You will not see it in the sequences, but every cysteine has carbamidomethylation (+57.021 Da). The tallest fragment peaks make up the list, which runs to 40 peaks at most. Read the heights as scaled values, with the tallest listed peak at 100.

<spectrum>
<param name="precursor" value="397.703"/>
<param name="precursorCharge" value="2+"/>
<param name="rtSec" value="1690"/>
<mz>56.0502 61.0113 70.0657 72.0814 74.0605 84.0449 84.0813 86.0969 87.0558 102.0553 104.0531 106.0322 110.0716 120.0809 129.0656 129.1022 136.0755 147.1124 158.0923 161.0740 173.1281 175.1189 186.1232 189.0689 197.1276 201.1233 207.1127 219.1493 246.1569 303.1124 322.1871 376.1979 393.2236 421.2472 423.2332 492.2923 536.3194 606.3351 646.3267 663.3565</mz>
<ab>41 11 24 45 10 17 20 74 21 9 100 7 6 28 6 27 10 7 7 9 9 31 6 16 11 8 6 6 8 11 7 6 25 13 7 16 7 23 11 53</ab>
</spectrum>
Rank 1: MGNVFAR, very strong, 99%
Modifications: none
Elemental formula: C34H55N11O9S
Theoretical neutral mass: 793.3905 Da
Share of listed intensity explained: 54%
Bond coverage: 6 of 6
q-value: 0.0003
Neutral mass: 793.391 Da
Assigned peaks:
72.0814 → imm V
87.0558 → imm N
104.0531 → imm M
120.0809 → imm F
158.0923 → y1-NH3
161.0740 → a2
175.1189 → y1
189.0689 → b2
246.1569 → y2
303.1124 → b3
376.1979 → y3-NH3
393.2236 → y3
492.2923 → y4
606.3351 → y5
646.3267 → y6-NH3
663.3565 → y6

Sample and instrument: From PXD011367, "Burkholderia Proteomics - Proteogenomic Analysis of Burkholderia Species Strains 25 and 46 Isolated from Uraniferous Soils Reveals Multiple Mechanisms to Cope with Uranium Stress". Taxonomy: Burkholderia sp. H5.7(2011). Digest: trypsin. Data acquired on Q Exactive.